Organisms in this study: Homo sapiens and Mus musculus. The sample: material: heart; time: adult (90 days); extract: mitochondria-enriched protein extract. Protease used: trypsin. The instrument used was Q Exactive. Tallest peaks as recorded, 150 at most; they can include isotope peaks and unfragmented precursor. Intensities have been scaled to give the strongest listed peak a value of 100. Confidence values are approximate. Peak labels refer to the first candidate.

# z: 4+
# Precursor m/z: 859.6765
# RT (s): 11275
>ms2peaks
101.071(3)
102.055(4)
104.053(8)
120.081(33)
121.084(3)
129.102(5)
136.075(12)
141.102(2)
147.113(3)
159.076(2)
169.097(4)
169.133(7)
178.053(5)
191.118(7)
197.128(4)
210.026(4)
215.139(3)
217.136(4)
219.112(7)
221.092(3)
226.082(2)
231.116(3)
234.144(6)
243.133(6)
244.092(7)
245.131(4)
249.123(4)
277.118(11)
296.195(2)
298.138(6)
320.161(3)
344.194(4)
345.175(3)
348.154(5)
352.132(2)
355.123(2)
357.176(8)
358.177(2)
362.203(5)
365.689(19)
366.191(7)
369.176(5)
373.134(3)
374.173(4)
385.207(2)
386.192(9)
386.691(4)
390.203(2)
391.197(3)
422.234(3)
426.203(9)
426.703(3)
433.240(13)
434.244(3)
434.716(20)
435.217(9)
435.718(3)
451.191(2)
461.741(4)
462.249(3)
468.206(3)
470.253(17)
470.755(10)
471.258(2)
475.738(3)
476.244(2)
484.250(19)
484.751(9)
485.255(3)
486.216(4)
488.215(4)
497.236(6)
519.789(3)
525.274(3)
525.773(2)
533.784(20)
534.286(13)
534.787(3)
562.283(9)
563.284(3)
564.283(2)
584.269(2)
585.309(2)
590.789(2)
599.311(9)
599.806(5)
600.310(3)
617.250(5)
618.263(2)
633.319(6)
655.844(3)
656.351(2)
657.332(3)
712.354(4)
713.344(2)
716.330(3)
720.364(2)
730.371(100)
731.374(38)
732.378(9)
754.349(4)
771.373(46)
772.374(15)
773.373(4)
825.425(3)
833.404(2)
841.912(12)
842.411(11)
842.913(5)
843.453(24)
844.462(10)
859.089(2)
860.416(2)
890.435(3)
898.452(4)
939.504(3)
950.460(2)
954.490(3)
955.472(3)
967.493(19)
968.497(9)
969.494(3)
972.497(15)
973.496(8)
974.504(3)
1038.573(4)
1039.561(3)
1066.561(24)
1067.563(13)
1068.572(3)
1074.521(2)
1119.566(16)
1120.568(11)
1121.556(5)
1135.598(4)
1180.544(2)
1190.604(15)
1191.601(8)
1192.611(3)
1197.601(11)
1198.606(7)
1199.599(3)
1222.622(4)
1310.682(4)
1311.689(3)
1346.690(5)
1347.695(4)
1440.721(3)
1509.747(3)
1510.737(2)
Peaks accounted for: y1 at 147.113; y2 at 234.144; y3 at 362.203; y4 at 433.240; y5 at 562.283; y6 at 633.319; y7 at 730.371; y7++ at 365.689; y8 at 843.453; y8++ at 422.234; y9 at 972.497; y10 at 1119.566; y11 at 1190.604; y13 at 1346.690; y14 at 1509.747; b2 at 159.076; b6 at 657.332; b7 at 771.373; b7++ at 386.192; b8++ at 434.716; b9 at 967.493; b9++ at 484.250; b10 at 1066.561; b10++ at 533.784; b11 at 1197.601; b12 at 1310.682; b12++ at 655.844; b13++ at 720.364; b15++ at 841.912; b16++ at 898.452; y1-H2O at 129.102; y3-H2O at 344.194; y3-NH3 at 345.175; y7-H2O at 712.354; y7-NH3 at 713.344; y7-NH3++ at 357.176; y9-H2O at 954.490; y9-NH3 at 955.472; b5-H2O at 525.274; b6-H2O++ at 320.161; b7-NH3 at 754.349; b8-NH3++ at 426.203; b9-NH3 at 950.460; b9-NH3++ at 475.738; b11-NH3++ at 590.789; b15-NH3++ at 833.404; a9 at 939.504; a10 at 1038.573; PA-CO internal at 141.102; PA internal at 169.097; PV-CO internal at 169.133; AF-CO internal at 191.118; PV internal at 197.128; LE-CO internal at 215.139; ML-CO internal at 217.136; AF internal at 219.112; YG internal at 221.092; EN-H2O internal at 226.082; VM internal at 231.116; LE internal at 243.133; EN internal at 244.092; ML internal at 245.131; FE-CO internal at 249.123; FE internal at 277.118; PVV internal at 296.195; PAE internal at 298.138; AFE internal at 348.154; MYG internal at 352.132; ENE-H2O internal at 355.123; PAEA internal at 369.176; ENE internal at 373.134; MLE internal at 374.173; FEL internal at 390.203; YGVA internal at 391.197; LENE internal at 486.216; MLEN internal at 488.215; PAEAQ internal at 497.236; PAEAQS internal at 584.269; immonium Q at 101.071; immonium E at 102.055; immonium M at 104.053; immonium F at 120.081; immonium Y at 136.075; immonium F M+1 at 121.084; y7++ M+1 at 366.191; b7++ M+1 at 386.691; b8-NH3++ M+1 at 426.703; y4 M+1 at 434.244; b8++ M+1 at 435.217; b8++ M+2 at 435.718; b9-NH3++ M+1 at 476.244; b9++ M+1 at 484.751; b9++ M+2 at 485.255; b10++ M+1 at 534.286; b10++ M+2 at 534.787; y5 M+1 at 563.284; y5 M+2 at 564.283; b12++ M+1 at 656.351; y7 M+1 at 731.374; y7 M+2 at 732.378; b7 M+1 at 772.374; b7 M+2 at 773.373; b15++ M+1 at 842.411; b15++ M+2 at 842.913; y8 M+1 at 844.462; b9 M+1 at 968.497; b9 M+2 at 969.494; y9 M+1 at 973.496; y9 M+2 at 974.504; b10 M+1 at 1067.563; b10 M+2 at 1068.572; y10 M+1 at 1120.568; y11 M+1 at 1191.601; y11 M+2 at 1192.611; b11 M+1 at 1198.606; b11 M+2 at 1199.599; b12 M+1 at 1311.689; y13 M+1 at 1347.695
Top hit: SAIRDNNPVVMLENELMYGVAFELPAEAQSK (very strong, 99%)
Mods: none
Calculated monoisotopic mass: 3434.6850 Da
Precursor error: -2.4 ppm
Share of listed intensity explained: 88%
Cleavages seen: 24 of 30
Source protein: Pyruvate dehydrogenase E1 component subunit beta, mitochondrial (Pdhb, Q9D051)
Protein positions: 189-219
Precursor neutral mass: 3434.677 Da
Stretches of unproven order: S1-A2, I3-N6, N14-E15, G19-V20